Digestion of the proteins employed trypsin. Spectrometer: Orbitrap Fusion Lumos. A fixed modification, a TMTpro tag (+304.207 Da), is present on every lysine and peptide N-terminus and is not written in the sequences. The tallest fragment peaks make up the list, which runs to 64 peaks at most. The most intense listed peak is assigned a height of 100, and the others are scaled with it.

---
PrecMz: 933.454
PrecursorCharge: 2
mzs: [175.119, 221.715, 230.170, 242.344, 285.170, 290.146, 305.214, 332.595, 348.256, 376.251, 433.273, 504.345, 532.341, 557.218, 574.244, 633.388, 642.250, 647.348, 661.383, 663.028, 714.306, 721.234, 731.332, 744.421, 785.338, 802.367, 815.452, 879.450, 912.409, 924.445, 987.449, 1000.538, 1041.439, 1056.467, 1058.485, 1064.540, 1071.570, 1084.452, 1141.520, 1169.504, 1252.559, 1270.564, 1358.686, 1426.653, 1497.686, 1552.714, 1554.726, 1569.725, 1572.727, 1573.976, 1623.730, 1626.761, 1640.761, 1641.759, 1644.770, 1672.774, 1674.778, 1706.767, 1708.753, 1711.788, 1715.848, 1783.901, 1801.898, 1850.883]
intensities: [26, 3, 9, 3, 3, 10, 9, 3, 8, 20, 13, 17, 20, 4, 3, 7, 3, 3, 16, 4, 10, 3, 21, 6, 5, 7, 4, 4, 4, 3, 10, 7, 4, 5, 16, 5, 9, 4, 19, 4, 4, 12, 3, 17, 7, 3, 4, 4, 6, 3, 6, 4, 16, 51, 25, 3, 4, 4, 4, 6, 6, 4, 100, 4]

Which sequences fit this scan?
AGVEM(+15.99)AGQAPSQEDR
Probability correct: 99%

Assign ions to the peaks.
y1+ (175.119) | y2+ (290.146) | y6+ (731.332) | y7+ (802.367) | y9+ (987.449) | y10+ (1058.485) | b1+ (376.251) | b2+ (433.273) | b3+ (532.341) | b4+ (661.383) | b6+ (879.450) | b8+ (1064.540) | y6-NH3+ (714.306) | y7-NH3+ (785.338) | y8-H2O+ (912.409) | y11-CH4SO+ (1141.520) | y12-CH4SO+ (1270.564) | y14-CH4SO+ (1426.653) | b5-CH4SO+ (744.421) | b6-CH4SO+ (815.452) | b8-CH4SO+ (1000.538) | b9-CH4SO+ (1071.570) | a1+ (348.256) | a3+ (504.345) | a4+ (633.388) | precursor-H2O++ (924.445) | internal-PSQED (557.218) | cleaved tag (305.214)

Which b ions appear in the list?
b1, b2, b3, b4, b6 and b8.

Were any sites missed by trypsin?
Missed sites: 0.

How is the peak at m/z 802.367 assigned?
That's y7+ at m/z 802.367, in other words the last 7 residues (APSQEDR), charge 1+.